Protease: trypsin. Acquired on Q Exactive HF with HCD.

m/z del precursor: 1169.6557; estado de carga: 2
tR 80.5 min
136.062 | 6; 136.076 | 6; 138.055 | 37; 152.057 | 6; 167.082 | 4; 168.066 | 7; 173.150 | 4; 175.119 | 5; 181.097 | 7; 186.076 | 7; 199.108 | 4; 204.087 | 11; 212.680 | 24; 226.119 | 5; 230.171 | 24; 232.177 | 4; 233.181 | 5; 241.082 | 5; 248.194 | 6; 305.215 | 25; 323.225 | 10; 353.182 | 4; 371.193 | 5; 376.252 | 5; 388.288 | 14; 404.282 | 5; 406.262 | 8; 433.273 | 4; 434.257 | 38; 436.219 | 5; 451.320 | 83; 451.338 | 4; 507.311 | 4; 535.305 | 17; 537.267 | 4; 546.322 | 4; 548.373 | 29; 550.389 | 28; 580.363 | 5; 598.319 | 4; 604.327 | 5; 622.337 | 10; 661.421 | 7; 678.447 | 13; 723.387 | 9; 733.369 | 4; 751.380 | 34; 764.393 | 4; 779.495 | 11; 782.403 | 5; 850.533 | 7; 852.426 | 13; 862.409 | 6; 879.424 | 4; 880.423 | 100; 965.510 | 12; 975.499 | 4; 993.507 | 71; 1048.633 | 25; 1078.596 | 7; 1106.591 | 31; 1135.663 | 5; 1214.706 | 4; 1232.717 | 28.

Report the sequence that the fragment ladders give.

With a charge of 2+, the precursor at m/z 1169.6557 amounts to 2337.297 Da as a neutral molecule.

y ions in order from the C-terminus, measured from water plus a proton (19.018):
y1 451.320: +432.302 = K(+304.21)
y2 550.389: +99.069 = V
y3 678.447: +128.058 = Q
y4 779.495: +101.048 = T
y5 850.533: +71.038 = A
y7 1048.633: +198.100 = a gap consistent with P + T
y8 1135.663: +87.030 = S
y9 1232.717: +97.054 = P
Subtracting the last y ion from MH+: 1105.59 = a stretch of undetermined residues

b ladder (N-terminus first), start = proton (1.007):
b1 434.257: +433.250 = E with the terminal +304.21
b2 535.305: +101.048 = T
b3 622.337: +87.032 = S
b4 751.380: +129.043 = E
b5 880.423: +129.043 = E
b6 993.507: +113.084 = L/I
b7 1106.591: +113.084 = L/I

These singly charged ions give only part of the sequence: (tmtpro)-ETSEELLPS[198.100]ATQVK(tmtpro). Leu and Ile weigh the same, so both are written L.

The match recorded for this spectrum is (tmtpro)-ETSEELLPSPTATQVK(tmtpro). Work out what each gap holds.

The gap of 198.100 is PT, calculated 198.100.
Calculated mass 2337.292 Da; observed 2337.297 Da.

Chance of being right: 0.99
Explained peaks: 451.320: y1, 550.389: y2, 678.447: y3, 779.495: y4, 850.533: y5, 1048.633: y7, 1135.663: y8, 1232.717: y9, 434.257: b1, 535.305: b2, 622.337: b3, 751.380: b4, 880.423: b5, 993.507: b6, 1106.591: b7, 661.421: y3-NH3, 1214.706: y9-H2O, 604.327: b3-H2O, 733.369: b4-H2O, 862.409: b5-H2O, 975.499: b6-H2O, 406.262: a1, 507.311: a2, 723.387: a4, 852.426: a5, 965.510: a6, 1078.596: a7, 181.097: internal PT-H2O, 199.108: internal PT, 371.193: internal PTAT, 598.319: internal PTATQV, 305.215: intact tag